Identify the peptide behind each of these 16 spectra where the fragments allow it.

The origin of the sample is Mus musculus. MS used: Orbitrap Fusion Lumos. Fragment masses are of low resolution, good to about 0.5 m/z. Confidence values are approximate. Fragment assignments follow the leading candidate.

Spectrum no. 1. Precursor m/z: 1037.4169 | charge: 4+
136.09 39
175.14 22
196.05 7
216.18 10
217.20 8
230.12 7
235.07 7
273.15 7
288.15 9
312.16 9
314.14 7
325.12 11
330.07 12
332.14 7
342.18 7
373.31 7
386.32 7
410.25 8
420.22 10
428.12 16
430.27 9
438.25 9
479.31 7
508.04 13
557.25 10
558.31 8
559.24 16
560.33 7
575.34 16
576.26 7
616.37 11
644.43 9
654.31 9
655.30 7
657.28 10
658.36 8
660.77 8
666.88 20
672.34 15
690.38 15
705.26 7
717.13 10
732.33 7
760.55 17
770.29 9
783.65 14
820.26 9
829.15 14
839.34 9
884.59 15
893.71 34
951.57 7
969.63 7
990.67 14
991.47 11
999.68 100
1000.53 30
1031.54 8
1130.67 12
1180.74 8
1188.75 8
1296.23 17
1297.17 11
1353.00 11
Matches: no peptide assigned

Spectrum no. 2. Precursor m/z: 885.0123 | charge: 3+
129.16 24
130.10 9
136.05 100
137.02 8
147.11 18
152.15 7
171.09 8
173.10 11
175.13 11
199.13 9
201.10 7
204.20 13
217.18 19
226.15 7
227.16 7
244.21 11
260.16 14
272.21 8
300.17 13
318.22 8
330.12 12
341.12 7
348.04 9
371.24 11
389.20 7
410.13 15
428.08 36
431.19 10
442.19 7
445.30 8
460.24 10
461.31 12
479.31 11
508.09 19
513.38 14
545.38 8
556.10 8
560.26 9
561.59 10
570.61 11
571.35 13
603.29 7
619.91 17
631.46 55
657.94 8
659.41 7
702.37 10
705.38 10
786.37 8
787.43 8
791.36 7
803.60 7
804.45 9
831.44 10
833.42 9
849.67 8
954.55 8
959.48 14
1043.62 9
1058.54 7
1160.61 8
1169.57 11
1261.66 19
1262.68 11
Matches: no reliable match

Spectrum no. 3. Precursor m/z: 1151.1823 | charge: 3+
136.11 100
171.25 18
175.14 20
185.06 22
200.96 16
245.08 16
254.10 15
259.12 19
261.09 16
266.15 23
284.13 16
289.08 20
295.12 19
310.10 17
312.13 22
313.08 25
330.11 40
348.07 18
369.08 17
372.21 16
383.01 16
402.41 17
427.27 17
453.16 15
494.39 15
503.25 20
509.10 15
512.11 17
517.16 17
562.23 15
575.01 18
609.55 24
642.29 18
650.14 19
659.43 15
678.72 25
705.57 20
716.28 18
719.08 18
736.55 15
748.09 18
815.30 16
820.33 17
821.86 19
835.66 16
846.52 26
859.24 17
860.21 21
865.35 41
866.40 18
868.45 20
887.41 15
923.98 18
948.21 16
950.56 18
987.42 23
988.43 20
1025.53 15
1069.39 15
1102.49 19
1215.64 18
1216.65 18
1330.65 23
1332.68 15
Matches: unknown

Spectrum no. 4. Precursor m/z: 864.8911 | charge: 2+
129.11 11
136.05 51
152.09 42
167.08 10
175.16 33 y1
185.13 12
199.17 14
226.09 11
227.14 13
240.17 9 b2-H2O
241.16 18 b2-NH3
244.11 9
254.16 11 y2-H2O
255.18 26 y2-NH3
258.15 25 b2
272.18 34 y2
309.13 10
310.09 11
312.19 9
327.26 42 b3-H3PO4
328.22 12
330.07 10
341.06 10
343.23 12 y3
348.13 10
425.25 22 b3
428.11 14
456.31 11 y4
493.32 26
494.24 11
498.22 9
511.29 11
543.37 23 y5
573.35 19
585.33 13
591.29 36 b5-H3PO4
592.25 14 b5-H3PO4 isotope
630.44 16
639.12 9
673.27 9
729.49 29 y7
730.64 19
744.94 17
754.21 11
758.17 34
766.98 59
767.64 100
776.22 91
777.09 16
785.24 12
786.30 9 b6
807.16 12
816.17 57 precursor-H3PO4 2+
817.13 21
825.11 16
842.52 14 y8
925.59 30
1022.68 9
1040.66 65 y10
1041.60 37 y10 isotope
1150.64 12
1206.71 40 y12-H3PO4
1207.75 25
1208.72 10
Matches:
1. TRS[+79.9663]PS[+79.9663]PTLGESLAPR	0.95

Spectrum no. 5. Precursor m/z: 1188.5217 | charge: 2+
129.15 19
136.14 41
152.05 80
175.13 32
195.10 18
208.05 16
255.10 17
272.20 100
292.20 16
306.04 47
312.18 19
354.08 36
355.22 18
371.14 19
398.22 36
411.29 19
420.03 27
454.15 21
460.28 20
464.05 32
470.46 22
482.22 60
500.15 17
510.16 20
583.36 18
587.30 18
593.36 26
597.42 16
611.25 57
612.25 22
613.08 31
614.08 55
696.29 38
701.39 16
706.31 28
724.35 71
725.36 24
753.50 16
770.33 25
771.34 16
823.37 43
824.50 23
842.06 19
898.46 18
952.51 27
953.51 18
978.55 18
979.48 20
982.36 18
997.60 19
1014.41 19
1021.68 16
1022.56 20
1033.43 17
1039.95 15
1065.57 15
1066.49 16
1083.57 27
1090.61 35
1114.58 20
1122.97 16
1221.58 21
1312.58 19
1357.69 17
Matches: unknown

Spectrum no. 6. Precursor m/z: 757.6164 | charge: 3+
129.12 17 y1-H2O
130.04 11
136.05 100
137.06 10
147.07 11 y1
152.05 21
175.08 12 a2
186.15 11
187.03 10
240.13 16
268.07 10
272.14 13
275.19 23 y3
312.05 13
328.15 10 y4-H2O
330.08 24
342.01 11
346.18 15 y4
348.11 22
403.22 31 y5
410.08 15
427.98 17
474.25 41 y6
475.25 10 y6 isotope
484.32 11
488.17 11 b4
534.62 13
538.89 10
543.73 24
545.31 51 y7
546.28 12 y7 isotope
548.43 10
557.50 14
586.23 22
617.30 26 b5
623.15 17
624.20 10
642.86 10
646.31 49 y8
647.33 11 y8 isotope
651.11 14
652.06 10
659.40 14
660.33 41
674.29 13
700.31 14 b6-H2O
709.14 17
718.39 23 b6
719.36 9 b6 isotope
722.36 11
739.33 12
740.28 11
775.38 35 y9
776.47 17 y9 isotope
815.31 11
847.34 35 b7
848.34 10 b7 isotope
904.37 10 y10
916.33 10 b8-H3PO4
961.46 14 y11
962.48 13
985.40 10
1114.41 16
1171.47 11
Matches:
1. SDREETES[+79.9663]S[+79.9663]EGEETAAGAGAK	0.95

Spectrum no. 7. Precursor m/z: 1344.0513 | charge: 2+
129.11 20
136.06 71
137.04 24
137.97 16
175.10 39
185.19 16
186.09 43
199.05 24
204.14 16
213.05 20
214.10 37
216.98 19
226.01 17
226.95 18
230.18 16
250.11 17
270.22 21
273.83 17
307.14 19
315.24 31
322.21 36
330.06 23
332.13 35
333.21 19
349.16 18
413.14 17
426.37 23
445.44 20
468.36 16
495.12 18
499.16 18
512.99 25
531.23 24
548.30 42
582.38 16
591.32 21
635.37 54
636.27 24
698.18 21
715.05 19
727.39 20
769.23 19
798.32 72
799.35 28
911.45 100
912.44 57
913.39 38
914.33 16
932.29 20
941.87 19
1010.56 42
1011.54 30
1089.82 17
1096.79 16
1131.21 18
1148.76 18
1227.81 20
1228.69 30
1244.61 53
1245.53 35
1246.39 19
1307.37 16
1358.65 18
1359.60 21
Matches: none found

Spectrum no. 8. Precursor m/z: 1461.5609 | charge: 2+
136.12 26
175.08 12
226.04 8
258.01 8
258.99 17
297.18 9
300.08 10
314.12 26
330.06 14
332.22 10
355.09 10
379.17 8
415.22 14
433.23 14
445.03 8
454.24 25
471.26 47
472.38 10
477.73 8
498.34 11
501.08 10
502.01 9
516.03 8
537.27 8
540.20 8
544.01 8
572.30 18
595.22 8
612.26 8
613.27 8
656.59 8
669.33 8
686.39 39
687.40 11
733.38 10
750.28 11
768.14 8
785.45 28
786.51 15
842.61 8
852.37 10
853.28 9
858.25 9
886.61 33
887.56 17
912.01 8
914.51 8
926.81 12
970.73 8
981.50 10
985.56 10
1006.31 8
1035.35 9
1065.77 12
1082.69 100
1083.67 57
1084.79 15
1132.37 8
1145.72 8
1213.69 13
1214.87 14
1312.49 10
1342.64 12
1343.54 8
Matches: unidentified

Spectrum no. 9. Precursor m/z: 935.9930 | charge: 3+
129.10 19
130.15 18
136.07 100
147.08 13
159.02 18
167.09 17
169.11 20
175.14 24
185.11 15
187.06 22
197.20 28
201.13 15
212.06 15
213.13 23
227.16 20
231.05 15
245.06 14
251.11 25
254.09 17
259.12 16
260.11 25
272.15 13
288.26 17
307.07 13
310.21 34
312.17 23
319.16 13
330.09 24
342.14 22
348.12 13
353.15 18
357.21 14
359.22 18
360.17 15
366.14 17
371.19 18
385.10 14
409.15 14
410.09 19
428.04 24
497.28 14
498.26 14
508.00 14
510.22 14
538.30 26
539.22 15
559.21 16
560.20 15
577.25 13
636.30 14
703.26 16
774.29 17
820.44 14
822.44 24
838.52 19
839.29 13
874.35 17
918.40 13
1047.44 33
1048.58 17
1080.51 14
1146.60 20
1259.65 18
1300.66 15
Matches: no peptide assigned

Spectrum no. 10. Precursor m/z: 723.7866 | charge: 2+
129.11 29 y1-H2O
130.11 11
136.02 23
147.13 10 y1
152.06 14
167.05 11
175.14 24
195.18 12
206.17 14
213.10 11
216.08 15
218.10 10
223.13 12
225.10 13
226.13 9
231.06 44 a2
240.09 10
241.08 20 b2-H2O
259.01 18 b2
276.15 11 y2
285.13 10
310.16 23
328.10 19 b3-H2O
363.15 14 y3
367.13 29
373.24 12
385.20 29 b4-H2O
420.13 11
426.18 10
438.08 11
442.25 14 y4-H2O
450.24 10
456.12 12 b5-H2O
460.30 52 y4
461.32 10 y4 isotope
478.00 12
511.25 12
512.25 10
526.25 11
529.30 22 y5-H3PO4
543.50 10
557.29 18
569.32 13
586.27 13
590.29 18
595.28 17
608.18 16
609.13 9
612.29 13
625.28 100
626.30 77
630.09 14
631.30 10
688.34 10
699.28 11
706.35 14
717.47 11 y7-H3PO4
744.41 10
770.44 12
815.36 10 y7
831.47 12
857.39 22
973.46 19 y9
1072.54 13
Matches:
1. EESGASASTS[+79.9663]PSEK	0.95

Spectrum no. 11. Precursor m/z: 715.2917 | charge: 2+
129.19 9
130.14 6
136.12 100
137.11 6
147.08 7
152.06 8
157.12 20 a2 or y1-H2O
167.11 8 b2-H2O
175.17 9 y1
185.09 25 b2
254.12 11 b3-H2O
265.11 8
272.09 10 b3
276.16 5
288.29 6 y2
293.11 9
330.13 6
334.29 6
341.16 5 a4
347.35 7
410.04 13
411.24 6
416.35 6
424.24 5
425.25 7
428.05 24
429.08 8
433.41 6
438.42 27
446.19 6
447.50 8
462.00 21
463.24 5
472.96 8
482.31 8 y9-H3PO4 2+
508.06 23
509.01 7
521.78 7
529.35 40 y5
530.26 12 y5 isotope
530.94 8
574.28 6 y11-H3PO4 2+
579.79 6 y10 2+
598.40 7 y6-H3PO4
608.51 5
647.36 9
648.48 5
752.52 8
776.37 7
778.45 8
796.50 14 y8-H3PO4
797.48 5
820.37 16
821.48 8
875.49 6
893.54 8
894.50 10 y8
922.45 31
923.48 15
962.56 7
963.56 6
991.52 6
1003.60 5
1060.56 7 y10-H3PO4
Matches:
1. SPSPS[+79.9663]PTS[+79.9663]PGSLR	0.90
2. SPSPS[+79.9663]PT[+79.9663]SPGSLR	0.05
Same sequence; the site is what is uncertain.

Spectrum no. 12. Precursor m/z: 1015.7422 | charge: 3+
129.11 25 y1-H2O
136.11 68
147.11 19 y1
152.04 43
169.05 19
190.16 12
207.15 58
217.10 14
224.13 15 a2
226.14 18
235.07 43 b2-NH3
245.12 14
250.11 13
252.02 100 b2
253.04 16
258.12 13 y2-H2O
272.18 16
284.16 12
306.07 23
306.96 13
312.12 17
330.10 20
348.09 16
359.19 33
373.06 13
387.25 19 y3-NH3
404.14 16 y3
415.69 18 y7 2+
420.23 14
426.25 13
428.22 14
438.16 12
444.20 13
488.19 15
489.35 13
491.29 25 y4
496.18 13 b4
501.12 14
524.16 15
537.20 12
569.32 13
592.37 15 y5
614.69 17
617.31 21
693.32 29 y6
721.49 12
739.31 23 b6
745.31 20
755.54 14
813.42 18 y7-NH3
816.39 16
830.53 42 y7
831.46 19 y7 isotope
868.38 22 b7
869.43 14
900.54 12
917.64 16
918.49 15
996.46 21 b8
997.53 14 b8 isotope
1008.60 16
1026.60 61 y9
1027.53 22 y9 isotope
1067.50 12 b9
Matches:
1. HNPFNEEQAETASS[+79.9663]DTT[+79.9663]PVHTTSQEK	0.15
2. HNPFNEEQAETAS[+79.9663]SDTT[+79.9663]PVHTTSQEK	0.15
3. HNPFNEEQAET[+79.9663]ASSDTT[+79.9663]PVHTTSQEK	0.15
4. HNPFNEEQAETAS[+79.9663]S[+79.9663]DTTPVHTTSQEK	0.10
5. other	0.45
Same sequence; the site is what is uncertain.

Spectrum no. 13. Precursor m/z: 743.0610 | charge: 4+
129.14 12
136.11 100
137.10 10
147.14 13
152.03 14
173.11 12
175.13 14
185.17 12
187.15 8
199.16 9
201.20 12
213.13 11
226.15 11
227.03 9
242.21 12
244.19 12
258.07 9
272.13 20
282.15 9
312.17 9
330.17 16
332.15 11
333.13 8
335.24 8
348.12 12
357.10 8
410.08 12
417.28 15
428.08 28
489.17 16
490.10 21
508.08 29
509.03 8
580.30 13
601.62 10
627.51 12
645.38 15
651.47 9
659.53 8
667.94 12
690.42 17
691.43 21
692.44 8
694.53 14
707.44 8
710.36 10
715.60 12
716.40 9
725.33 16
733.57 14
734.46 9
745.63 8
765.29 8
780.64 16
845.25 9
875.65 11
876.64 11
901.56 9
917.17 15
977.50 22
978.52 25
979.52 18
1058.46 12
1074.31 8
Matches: no peptide assigned

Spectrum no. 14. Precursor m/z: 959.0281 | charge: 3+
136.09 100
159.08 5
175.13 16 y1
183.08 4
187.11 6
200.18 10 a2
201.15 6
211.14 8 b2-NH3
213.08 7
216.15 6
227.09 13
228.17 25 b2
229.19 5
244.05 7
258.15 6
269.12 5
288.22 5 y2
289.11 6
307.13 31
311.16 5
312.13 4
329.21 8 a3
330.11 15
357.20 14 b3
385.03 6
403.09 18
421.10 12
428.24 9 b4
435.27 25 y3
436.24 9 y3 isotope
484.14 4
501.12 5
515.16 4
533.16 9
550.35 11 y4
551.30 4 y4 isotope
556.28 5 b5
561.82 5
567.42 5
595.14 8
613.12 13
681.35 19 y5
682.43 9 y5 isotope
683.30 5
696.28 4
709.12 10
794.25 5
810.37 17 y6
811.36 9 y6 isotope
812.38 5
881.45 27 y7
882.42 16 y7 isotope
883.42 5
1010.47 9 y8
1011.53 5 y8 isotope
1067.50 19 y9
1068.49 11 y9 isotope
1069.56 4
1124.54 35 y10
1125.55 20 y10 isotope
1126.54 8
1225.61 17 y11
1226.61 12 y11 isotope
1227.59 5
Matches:
1. VQEAQDS[+79.9663]DS[+79.9663]DTEGGATGGEAEMDFLR	0.35
2. VQEAQDS[+79.9663]DSDT[+79.9663]EGGATGGEAEMDFLR	0.30
3. VQEAQDSDS[+79.9663]DT[+79.9663]EGGATGGEAEMDFLR	0.30
Same sequence; the site is what is uncertain.

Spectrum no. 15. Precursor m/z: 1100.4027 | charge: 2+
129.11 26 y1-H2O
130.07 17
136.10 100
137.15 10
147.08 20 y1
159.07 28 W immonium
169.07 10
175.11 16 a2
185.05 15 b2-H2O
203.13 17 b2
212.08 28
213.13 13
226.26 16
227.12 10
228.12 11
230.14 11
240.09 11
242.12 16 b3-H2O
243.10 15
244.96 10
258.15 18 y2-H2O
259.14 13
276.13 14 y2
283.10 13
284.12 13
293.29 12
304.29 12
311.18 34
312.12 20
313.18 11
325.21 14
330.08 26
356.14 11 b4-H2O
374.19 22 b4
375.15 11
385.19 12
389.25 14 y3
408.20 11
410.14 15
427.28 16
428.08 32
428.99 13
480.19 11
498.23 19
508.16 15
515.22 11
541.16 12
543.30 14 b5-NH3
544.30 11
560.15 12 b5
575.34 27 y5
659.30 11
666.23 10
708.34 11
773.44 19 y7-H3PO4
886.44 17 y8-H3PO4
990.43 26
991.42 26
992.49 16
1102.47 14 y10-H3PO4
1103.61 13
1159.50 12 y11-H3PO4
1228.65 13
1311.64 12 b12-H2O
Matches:
1. DSGNWDTS[+79.9663]GSELS[+79.9663]EGELEK	0.45
2. DSGNWDT[+79.9663]SGSELS[+79.9663]EGELEK	0.45
Same sequence; the site is what is uncertain.

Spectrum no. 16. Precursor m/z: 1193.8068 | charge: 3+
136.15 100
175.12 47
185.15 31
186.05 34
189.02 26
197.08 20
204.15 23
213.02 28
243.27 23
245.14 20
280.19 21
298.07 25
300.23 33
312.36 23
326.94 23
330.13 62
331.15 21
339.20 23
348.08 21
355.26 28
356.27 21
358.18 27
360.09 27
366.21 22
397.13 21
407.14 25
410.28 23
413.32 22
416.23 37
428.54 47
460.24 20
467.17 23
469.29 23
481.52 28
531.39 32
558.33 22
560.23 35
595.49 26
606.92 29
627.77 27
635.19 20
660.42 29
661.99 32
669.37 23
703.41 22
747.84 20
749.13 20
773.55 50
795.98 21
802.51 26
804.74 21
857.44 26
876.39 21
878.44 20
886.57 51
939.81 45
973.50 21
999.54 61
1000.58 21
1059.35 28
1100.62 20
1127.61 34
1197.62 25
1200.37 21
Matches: no reliable match